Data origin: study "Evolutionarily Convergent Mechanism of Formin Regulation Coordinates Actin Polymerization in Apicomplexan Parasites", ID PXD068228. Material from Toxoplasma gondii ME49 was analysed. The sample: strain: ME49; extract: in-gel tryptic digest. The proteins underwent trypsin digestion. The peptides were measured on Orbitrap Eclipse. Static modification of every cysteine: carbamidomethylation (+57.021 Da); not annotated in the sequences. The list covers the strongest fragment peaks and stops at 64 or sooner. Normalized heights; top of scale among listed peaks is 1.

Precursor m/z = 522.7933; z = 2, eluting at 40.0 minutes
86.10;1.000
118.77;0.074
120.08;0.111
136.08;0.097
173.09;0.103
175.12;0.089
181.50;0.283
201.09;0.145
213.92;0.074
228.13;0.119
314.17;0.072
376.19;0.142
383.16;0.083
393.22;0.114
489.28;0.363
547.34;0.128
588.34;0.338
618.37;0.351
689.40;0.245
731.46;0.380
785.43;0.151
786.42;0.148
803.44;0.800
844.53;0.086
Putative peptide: AGINTVLNSR [99%]
Modified residues: none
Monoisotopic mass: 1043.5724 Da
Error: -0.3 ppm
Cleavages seen: 6 of 9
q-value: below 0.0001
Observed mass: 1043.572 Da
Ion assignments: imm(L/I) 86.10, y1 175.12, internal IN 228.13, y3 376.19, y7-H2O++ 393.22, y4 489.28, y5 588.34, y6 689.40, y7-H2O 785.43, y7-NH3 786.42, y7 803.44